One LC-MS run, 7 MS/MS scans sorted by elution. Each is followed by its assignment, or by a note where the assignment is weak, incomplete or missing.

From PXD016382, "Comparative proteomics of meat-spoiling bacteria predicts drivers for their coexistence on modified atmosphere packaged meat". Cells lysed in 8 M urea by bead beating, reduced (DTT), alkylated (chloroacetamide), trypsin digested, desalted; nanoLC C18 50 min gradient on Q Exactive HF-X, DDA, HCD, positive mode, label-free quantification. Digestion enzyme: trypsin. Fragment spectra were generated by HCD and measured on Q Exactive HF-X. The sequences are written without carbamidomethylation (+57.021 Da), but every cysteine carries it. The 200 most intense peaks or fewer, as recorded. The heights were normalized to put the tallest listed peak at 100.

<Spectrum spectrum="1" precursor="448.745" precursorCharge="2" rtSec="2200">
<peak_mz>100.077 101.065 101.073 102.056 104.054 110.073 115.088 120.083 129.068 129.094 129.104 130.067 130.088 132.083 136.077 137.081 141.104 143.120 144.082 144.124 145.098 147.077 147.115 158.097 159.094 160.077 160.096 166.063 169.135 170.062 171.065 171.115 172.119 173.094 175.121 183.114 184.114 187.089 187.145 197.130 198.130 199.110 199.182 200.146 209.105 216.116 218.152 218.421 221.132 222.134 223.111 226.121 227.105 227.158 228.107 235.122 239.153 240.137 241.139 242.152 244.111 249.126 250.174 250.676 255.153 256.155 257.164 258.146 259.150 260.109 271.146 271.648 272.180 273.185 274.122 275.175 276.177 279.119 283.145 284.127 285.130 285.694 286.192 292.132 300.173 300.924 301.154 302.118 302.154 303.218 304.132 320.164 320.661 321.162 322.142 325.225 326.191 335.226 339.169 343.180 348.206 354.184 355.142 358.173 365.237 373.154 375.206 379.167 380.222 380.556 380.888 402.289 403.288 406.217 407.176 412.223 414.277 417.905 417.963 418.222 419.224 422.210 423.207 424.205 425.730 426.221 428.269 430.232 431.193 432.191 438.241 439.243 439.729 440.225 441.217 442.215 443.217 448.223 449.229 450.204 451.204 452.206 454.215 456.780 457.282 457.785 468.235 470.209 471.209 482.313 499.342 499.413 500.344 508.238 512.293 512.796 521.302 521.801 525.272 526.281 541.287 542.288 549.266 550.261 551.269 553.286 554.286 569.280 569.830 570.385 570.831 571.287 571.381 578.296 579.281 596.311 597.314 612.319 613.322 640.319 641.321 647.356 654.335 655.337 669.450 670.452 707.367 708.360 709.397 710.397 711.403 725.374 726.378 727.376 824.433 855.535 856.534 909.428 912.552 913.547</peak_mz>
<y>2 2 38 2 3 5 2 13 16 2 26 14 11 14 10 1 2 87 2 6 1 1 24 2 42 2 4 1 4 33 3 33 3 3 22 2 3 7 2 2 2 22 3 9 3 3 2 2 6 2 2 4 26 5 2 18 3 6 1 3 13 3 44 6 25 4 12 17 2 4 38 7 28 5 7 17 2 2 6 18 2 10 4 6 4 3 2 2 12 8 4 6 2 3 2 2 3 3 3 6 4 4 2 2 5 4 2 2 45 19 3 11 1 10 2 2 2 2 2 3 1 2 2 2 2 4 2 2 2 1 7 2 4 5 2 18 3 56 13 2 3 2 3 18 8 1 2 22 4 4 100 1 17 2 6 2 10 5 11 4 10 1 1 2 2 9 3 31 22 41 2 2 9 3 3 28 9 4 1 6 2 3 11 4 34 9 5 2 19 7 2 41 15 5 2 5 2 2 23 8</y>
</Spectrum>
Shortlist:
1. AVATFMQK picked at isotope +1, probability 0.98
PTMs: none; Calculated mass: 894.4633 Da; Explained intensity: 24%; Order taken from the database: A1-V2
Peak identities: 147.115 y1, 275.175 y2, 406.217 y3, 553.286 y4, 654.335 y5, 725.374 y6, 171.115 b2, 242.152 b3, 129.104 y1-18, 130.088 y1-17, 257.164 y2-18, 258.146 y2-17, 707.367 y6-18, 354.184 y6-18(2+), 143.120 a2, 439.729 p-17(2+), 302.154 internal-ATF-18, 320.164 internal-ATF, 451.204 internal-ATFM, 101.073 imm(Q), 104.054 imm(M), 120.083 imm(F), 144.124 a2+i, 172.119 b2+i, 259.150 y2-17+i, 276.177 y2+i, 452.206 internal-ATFM+i, 554.286 y4+i, 655.337 y5+i, 726.378 y6+i, 727.376 y6+2i
Looks chimeric with: WLASYQK, 2+, precursor 448.24. Ions: 300.173 b2, 438.241 y3, 525.272 y4, 596.311 y5, 709.397 y6

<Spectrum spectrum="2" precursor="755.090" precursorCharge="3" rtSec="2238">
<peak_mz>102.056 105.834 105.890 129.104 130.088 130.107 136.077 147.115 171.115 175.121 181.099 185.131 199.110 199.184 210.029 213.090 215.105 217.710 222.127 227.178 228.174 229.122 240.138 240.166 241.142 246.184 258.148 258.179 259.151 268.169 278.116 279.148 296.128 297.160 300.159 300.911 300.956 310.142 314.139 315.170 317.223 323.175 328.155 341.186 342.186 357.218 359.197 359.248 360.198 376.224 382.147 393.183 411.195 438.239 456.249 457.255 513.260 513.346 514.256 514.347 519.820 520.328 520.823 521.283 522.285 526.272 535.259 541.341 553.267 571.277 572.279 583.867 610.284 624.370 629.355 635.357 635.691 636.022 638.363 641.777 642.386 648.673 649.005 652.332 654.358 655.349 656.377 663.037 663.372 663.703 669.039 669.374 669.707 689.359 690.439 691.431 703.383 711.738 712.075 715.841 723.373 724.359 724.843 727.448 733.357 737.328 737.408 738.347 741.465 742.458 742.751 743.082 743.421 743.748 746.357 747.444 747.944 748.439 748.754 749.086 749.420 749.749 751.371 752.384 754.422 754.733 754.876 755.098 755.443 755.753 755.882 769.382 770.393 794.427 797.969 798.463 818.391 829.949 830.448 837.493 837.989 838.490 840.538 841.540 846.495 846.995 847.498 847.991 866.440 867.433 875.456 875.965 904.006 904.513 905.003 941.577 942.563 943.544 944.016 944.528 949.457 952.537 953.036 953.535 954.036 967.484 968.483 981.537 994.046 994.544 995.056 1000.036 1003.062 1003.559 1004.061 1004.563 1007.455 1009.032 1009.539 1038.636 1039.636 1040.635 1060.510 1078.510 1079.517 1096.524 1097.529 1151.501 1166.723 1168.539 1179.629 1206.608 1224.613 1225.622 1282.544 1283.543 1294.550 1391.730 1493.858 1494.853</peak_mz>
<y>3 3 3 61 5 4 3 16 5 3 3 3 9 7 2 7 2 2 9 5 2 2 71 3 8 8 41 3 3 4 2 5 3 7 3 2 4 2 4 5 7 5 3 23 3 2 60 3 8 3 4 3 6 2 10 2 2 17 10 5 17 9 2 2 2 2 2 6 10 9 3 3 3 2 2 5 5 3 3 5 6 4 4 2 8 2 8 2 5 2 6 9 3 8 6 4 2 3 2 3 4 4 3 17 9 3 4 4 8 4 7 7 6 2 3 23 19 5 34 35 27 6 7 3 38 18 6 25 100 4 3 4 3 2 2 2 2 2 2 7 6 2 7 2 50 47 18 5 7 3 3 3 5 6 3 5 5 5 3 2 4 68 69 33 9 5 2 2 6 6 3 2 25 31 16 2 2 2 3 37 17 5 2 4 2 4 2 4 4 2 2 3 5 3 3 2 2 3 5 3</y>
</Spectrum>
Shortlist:
1. EKTPDPTPTEKPTVVEPVAVK picked at isotope +1, probability 0.99
PTMs: none; Calculated mass: 2261.2155 Da; Explained intensity: 71%; Taxon: Carnobacterium maltaromaticum; Order taken from the database: P17-V18
Peak identities: 147.115 y1, 246.184 y2, 317.223 y3, 513.346 y5, 642.386 y6, 741.465 y7, 840.538 y8, 941.577 y9, 1038.636 y10, 519.820 y10(2+), 1166.723 y11, 583.867 y11(2+), 1493.858 y14, 747.444 y14(2+), 797.969 y15(2+), 846.495 y16(2+), 904.006 y17(2+), 952.537 y18(2+), 635.357 y18(3+), 1003.062 y19(2+), 669.039 y19(3+), 711.738 y20(3+), 258.148 b2, 359.197 b3, 456.249 b4, 571.277 b5, 769.382 b7, 866.440 b8, 967.484 b9, 1096.524 b10, 1224.613 b11, 875.456 b16(2+), 1009.032 b19(2+), 129.104 y1-18, 130.088 y1-17, 228.174 y2-18, 624.370 y6-18, 837.493 y16-18(2+), 943.544 y18-18(2+), 944.016 y18-17(2+), 994.046 y19-18(2+), 240.138 b2-18, 341.186 b3-18, 438.239 b4-18, 553.267 b5-18, 751.371 b7-18, 949.457 b9-18, 1078.510 b10-18, 1206.608 b11-18, 652.332 b12-18(2+), 752.384 b14-18(2+), 1000.036 b19-18(2+), 102.056 a1, 748.754 p-18(3+), 171.115 internal-VA, 181.099 internal-TP-18, 199.110 internal-TP, 213.090 internal-PD, 229.122 internal-VE, 268.169 internal-PVA, 296.128 internal-TPD-18, 300.159 internal-TPT, 310.142 internal-PDP, 314.139 internal-TPD, 328.155 internal-PTE, 411.195 internal-TPDP, 654.358 internal-PTPTEK, 130.107 y1-18+i, 241.142 b2-18+i, 259.151 b2+i, 342.186 b3-18+i, 360.198 b3+i, 457.255 b4+i, 514.347 y5+i, 572.279 b5+i, 635.691 y18(3+)+i, 636.022 y18(3+)+2i, 669.374 y19(3+)+i, 669.707 y19(3+)+2i, 712.075 y20(3+)+i, 747.944 y14(2+)+i, 748.439 y14(2+)+2i, 749.086 p-18(3+)+i, 749.420 p-18(3+)+2i, 749.749 p-18(3+)+3i, 770.393 b7+i, 798.463 y15(2+)+i, 837.989 y16-18(2+)+i, 838.490 y16-18(2+)+2i, 841.540 y8+i, 846.995 y16(2+)+i, 847.498 y16(2+)+2i, 875.965 b16(2+)+i, 904.513 y17(2+)+i, 953.036 y18(2+)+i, 953.535 y18(2+)+2i, 954.036 y18(2+)+3i, 968.483 b9+i, 994.544 y19-18(2+)+i, 1003.559 y19(2+)+i, 1004.061 y19(2+)+2i, 1004.563 y19(2+)+3i, 1009.539 b19(2+)+i, 1039.636 y10+i, 1040.635 y10+2i, 1079.517 b10-18+i, 1097.529 b10+i, 1225.622 b11+i, 1494.853 y14+i

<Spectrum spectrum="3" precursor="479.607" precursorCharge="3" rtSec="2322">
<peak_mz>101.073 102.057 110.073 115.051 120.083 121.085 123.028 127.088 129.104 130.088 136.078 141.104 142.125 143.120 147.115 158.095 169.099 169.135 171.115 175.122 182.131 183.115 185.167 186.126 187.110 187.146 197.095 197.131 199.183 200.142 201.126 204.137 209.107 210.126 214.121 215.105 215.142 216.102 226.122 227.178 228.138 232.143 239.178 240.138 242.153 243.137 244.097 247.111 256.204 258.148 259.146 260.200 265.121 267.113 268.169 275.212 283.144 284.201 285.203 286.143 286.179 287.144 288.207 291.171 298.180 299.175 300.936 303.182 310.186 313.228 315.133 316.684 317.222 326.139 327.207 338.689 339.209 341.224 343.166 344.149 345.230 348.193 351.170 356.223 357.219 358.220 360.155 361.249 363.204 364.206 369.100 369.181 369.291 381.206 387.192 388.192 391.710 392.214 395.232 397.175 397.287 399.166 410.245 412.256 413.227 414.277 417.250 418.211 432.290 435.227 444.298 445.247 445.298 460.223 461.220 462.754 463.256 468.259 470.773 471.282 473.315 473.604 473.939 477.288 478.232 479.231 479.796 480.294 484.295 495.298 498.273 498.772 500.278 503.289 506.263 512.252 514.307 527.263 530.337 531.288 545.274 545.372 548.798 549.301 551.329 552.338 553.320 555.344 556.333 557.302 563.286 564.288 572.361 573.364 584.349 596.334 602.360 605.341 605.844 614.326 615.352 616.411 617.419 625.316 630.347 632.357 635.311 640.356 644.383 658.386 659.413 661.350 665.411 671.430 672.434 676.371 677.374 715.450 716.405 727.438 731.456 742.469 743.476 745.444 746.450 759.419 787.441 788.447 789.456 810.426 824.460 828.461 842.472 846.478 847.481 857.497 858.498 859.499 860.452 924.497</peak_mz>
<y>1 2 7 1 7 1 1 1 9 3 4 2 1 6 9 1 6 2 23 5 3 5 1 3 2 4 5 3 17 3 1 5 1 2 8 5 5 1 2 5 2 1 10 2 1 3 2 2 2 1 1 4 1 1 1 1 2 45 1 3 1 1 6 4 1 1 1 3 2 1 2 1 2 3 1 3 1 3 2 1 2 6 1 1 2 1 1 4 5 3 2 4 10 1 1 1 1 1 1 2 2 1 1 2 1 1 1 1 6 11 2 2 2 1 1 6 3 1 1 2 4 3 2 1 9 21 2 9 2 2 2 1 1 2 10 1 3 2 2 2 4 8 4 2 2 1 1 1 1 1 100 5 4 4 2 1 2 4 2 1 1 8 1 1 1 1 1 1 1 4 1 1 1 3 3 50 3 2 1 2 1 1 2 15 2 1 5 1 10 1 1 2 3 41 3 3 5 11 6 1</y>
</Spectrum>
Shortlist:
1. QVLTAHEQIEIR, probability 0.90
PTMs: none; Calculated mass: 1435.7783 Da; Explained intensity: 10%; Taxon: Carnobacterium maltaromaticum; Order taken from the database: Q1-V2, E7-Q8
Peak identities: 175.122 y1, 288.207 y2, 417.250 y3, 530.337 y4, 787.441 y6, 924.497 y7, 462.754 y7(2+), 498.273 y8(2+), 548.798 y9(2+), 605.341 y10(2+), 228.138 b2, 341.224 b3, 158.095 y1-17, 596.334 y10-18(2+), 210.126 b2-18, 495.298 b5-18, 632.357 b6-18, 316.684 b6-18(2+), 381.206 b7-18(2+), 101.073 a1, 200.142 a2, 313.228 a3, 473.604 p-18(3+), 102.057 imm(E), 110.073 imm(H), 463.256 y7(2+)+i, 473.939 p-18(3+)+i, 498.772 y8(2+)+i, 549.301 y9(2+)+i, 605.844 y10(2+)+i, 788.447 y6+i
Looks chimeric with: KGDYIAILGASGSGK, 3+, precursor 479.60. Ions: 147.115 y1, 186.126 b2, 204.137 y2, 291.171 y3, 348.193 y4, 435.227 y5, 506.263 y6, 563.286 y7, 676.371 y8, 789.456 y9

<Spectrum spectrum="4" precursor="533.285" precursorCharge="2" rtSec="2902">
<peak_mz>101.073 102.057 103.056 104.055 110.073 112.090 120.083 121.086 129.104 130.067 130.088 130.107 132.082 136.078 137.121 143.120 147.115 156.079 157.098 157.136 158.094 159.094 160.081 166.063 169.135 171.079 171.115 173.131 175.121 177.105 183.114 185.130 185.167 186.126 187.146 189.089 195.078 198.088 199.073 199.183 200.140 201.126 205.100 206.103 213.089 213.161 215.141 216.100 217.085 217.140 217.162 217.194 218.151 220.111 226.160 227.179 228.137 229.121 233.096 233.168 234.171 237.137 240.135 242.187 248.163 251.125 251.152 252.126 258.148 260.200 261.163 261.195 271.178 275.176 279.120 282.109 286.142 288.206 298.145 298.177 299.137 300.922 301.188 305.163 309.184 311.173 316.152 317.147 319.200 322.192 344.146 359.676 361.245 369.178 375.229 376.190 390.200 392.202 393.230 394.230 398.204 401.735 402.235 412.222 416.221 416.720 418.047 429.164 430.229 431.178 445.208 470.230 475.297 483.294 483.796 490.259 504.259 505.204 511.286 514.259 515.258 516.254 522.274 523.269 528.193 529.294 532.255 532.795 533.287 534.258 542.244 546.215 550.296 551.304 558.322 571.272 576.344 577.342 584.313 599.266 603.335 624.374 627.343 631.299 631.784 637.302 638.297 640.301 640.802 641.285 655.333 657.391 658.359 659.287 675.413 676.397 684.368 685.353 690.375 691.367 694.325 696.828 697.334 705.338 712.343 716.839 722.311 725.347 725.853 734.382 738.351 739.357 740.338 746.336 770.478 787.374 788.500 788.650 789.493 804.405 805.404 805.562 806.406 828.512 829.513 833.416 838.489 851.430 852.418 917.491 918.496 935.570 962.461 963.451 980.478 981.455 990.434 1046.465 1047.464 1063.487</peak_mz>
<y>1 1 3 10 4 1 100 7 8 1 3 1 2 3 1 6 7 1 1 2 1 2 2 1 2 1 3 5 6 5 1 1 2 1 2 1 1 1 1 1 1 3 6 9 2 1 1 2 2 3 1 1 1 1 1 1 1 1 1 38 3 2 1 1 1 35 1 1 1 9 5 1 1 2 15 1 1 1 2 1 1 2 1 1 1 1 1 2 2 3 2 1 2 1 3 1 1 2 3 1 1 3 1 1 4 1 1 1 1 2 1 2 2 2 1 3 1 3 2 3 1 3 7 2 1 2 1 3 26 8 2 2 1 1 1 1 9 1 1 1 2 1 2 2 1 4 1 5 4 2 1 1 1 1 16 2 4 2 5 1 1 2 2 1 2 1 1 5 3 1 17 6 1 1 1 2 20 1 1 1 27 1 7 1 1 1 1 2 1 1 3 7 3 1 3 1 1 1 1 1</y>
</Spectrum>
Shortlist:
1. FIDSIDDLK, probability 0.98
PTMs: none; Calculated mass: 1064.5390 Da; Explained intensity: 38%; Taxon: Carnobacterium maltaromaticum; Order taken from the database: S4-I5
Peak identities: 147.115 y1, 260.200 y2, 375.229 y3, 490.259 y4, 690.375 y6, 805.404 y7, 918.496 y8, 261.163 b2, 376.190 b3, 129.104 y1-18, 130.088 y1-17, 242.187 y2-18, 233.168 a2, 533.287 p(2+), 298.145 internal-IDS-18, 316.152 internal-IDS, 120.083 imm(F), 121.086 imm(F)+i, 130.107 y1-18+i, 234.171 a2+i, 806.406 y7+i

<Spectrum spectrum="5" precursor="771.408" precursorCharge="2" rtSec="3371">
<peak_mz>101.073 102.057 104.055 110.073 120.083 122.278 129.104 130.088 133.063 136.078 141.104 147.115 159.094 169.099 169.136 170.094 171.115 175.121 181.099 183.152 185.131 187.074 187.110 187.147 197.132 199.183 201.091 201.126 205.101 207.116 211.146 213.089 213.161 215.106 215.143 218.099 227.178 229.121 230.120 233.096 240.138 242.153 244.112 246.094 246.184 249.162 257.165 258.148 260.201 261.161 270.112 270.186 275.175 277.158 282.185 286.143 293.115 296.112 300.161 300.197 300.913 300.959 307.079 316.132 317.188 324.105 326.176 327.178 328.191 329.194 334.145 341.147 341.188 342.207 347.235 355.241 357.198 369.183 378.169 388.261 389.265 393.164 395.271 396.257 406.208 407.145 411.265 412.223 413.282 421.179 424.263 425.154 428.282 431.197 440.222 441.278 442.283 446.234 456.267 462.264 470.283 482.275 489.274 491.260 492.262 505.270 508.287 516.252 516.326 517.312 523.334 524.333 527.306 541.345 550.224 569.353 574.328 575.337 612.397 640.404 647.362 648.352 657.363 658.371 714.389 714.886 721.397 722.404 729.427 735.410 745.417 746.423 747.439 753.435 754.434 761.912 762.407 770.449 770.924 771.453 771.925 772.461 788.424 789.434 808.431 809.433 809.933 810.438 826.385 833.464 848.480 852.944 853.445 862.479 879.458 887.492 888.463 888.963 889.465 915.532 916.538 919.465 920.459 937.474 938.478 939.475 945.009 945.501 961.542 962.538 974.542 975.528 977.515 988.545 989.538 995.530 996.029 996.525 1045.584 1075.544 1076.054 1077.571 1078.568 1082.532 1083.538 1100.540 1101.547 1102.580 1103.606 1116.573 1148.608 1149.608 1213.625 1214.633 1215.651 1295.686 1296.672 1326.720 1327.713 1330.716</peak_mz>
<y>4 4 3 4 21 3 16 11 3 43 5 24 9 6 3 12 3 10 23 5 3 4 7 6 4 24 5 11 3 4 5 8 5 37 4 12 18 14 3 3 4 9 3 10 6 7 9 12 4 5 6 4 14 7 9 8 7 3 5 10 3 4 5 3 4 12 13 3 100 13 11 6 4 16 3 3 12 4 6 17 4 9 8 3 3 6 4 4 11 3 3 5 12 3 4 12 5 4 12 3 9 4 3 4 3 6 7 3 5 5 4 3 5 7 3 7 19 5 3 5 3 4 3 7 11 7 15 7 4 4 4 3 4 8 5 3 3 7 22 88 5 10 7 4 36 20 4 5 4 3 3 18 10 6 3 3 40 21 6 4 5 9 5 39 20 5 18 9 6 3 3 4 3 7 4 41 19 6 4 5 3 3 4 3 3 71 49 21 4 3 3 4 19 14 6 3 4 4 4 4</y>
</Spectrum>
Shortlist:
1. VDLLYESFGEIQK picked at isotope +1, probability 0.99
PTMs: none; Calculated mass: 1539.7821 Da; Explained intensity: 46%; Order taken from the database: V1-D2, G9-E10
Peak identities: 147.115 y1, 275.175 y2, 388.261 y3, 574.328 y5, 721.397 y6, 808.431 y7, 937.474 y8, 1100.540 y9, 1213.625 y10, 1326.720 y11, 215.106 b2, 328.191 b3, 441.278 b4, 129.104 y1-18, 130.088 y1-17, 257.165 y2-18, 258.148 y2-17, 919.465 y8-18, 1082.532 y9-18, 187.110 a2, 300.197 a3, 413.282 a4, 187.074 internal-GE, 199.183 internal-LL-28, 201.126 internal-DL-28, 205.101 internal-FG, 227.178 internal-LL, 229.121 internal-DL, 242.153 internal-IQ, 249.162 internal-LY-28, 277.158 internal-LY, 293.115 internal-YE, 300.161 internal-GEI, 316.132 internal-FGE-18, 334.145 internal-FGE, 342.207 internal-DLL, 421.179 internal-ESFG, 505.270 internal-DLLY, 101.073 imm(Q), 102.057 imm(E), 120.083 imm(F), 136.078 imm(Y), 329.194 b3+i, 389.265 y3+i, 442.283 b4+i, 575.337 y5+i, 722.404 y6+i, 809.433 y7+i, 810.438 y7+2i, 938.478 y8+i, 939.475 y8+2i, 1083.538 y9-18+i, 1101.547 y9+i, 1214.633 y10+i, 1327.713 y11+i

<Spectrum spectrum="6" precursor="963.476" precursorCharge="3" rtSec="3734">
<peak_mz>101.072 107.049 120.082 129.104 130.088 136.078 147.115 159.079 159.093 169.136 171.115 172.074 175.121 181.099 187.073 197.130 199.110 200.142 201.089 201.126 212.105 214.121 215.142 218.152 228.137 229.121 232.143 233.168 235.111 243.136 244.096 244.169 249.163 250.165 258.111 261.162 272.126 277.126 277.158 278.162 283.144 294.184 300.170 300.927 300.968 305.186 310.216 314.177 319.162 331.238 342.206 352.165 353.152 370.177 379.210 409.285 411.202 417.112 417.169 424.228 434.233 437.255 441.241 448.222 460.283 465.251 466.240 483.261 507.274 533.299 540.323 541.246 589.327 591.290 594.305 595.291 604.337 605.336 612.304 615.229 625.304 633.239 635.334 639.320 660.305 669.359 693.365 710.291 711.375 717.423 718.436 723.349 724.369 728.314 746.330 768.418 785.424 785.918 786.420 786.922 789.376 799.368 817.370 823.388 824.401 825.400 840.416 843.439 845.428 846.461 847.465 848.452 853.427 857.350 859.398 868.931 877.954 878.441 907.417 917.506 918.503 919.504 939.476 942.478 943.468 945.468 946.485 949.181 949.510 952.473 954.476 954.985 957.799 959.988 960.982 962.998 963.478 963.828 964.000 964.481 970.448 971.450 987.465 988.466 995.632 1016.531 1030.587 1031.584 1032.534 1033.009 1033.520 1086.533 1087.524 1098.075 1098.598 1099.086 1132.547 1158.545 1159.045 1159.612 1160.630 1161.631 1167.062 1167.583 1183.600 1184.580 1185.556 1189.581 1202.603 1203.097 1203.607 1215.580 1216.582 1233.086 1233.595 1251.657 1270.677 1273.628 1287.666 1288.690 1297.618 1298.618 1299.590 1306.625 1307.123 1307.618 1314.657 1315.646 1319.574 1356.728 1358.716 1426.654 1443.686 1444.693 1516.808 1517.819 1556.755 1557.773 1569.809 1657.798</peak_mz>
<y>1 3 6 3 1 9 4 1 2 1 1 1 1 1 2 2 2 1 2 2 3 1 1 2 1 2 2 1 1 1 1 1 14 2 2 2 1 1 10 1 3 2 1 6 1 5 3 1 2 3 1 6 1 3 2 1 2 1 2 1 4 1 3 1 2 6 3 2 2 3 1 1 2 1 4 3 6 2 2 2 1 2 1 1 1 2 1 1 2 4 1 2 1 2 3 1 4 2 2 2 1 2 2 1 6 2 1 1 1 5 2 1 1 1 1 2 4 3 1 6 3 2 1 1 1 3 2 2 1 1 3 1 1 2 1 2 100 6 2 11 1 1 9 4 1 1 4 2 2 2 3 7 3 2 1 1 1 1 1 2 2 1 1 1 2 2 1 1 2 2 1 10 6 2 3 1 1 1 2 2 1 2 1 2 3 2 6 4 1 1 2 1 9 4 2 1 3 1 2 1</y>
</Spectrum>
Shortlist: no peptide assigned

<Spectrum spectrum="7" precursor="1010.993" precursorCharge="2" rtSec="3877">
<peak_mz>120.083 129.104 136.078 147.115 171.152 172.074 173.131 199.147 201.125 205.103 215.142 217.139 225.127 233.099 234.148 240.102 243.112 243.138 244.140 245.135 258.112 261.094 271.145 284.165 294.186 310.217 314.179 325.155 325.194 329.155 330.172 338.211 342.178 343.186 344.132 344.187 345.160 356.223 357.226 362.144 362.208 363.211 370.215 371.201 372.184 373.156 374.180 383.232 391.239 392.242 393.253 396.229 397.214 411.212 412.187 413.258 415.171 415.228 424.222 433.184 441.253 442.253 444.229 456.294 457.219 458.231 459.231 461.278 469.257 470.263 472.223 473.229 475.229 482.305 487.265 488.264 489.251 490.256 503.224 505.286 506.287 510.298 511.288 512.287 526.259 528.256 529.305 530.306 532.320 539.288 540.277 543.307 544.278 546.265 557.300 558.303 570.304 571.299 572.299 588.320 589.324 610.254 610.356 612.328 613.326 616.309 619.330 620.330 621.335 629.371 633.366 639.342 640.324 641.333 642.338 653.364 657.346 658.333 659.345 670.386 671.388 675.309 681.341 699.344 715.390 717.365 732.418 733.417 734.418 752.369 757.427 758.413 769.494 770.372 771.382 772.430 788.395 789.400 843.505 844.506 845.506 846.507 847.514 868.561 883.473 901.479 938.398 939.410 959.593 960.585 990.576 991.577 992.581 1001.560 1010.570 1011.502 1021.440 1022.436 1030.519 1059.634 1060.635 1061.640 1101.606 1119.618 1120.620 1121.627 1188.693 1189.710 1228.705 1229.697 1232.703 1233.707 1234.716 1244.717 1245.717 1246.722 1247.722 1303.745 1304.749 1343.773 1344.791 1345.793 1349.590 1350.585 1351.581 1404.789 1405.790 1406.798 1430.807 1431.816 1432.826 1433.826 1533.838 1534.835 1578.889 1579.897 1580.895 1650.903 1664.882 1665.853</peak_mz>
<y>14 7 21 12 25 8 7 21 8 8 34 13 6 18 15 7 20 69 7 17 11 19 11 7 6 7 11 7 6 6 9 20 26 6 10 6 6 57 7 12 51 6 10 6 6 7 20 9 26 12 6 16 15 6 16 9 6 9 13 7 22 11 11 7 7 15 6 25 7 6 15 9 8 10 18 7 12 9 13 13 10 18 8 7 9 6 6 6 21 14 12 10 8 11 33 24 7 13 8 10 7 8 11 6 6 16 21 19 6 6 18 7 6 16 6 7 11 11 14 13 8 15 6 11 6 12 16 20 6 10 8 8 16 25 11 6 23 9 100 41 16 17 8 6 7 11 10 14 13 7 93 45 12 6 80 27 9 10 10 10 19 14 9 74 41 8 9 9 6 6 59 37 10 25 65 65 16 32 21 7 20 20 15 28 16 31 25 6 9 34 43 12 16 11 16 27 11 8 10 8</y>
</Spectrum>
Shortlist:
1. SLEQVIPQGEPYFSDYF picked at isotope +2, probability 0.75
Peak identities: 329.155 y2, 938.398 y7, 1349.590 y11, 201.125 b2, 330.172 b3, 458.231 b4, 557.300 b5, 670.386 b6, 539.288 b5-18, 540.277 b5-17, 653.364 b6-17, 173.131 a2, 529.305 a5, 120.083 imm(F), 136.078 imm(Y), 459.231 b4+i, 530.306 a5+i, 558.303 b5+i, 671.388 b6+i, 939.410 y7+i, 1350.585 y11+i, 1351.581 y11+2i